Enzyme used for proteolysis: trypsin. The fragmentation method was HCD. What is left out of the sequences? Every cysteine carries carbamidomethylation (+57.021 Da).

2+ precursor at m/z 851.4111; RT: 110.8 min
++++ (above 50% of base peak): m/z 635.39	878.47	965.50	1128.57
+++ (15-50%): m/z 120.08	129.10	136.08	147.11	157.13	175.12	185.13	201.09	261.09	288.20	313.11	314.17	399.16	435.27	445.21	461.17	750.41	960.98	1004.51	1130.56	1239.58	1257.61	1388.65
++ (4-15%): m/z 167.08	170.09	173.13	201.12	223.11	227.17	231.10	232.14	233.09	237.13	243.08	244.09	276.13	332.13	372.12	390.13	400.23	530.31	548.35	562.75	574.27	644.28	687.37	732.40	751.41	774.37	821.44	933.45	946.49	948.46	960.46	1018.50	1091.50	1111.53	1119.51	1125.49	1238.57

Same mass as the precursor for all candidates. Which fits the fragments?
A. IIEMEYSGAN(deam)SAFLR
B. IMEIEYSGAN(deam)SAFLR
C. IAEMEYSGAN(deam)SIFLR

Pick C, IAEMEYSGAN(deam)SIFLR. Matched fragment ions of the b and y series: 4 for A, 3 for B and 15 for C.

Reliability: 0.99
Ion assignments:
m/z 965.50: y(9)
m/z 1128.57: y(10)
m/z 635.39: y(5)
m/z 878.47: y(8)
m/z 314.17: b(3)
m/z 185.13: b(2)
m/z 750.41: y(6)
m/z 1257.61: y(11)
m/z 175.12: y(1)
m/z 120.08: imm. F
m/z 136.08: imm. Y
m/z 1388.65: y(12)
m/z 288.20: y(2)
m/z 261.09: internal-EM
m/z 201.09: internal-AE
m/z 435.27: y(3)
m/z 445.21: b(4)
m/z 157.13: a(2)
m/z 461.17: internal-AEME
m/z 821.44: y(7)
m/z 244.09: internal-GAN(deam)
m/z 233.09: internal-EM-CO
m/z 173.13: internal-SI-CO
m/z 372.12: internal-EME-H2O
m/z 243.08: internal-EM-H2O
m/z 332.13: internal-AEM
m/z 548.35: y(4)
m/z 1111.53: y(10)-NH3
m/z 201.12: internal-SI
m/z 390.13: internal-EME
m/z 732.40: y(6)-H2O